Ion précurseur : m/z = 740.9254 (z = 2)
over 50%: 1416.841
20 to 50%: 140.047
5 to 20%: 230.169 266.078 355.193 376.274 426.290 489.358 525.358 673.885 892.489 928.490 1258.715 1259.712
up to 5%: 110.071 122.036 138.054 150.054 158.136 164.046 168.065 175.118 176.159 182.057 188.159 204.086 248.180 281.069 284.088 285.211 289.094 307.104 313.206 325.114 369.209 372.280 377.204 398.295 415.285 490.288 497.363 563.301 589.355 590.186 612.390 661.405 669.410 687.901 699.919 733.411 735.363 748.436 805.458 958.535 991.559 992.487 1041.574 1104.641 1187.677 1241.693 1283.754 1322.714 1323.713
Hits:
  [TMT6plex]-M[Oxidation]LVSGSGDIK[TMT6plex] (confidence 99%)
Chemical formula: C58[13C]8H115N13[15N]2O20S
Mass error: -0.7 ppm
Share of listed intensity explained: 31%
Bonds covered: 8 of 9
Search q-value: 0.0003
Precursor neutral mass: 1479.836 Da
Order taken from the database: G7-D8
Peak identities:
* 230.17 = intact tag
* 376.27 = y1
* 377.20 = b1
* 426.29 = b2-CH4SO
* 489.36 = y2
* 490.29 = b2
* 525.36 = b3-CH4SO
* 589.36 = b3
* 612.39 = b4-CH4SO
* 661.41 = y4
* 669.41 = b5-CH4SO
* 733.41 = b5
* 748.44 = y5
* 805.46 = y6
* 892.49 = y7
* 928.49 = b8-CH4SO
* 991.56 = y8
* 992.49 = b8
* 1041.57 = b9-CH4SO
* 1104.64 = y9

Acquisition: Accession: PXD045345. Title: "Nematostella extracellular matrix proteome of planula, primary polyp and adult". The origin of the sample is Nematostella vectensis. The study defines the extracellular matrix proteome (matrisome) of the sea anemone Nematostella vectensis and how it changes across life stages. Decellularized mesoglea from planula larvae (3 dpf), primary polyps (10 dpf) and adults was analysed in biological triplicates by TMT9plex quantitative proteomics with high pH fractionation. The proteins had been digested by trypsin. Acquisition was done on Q Exactive.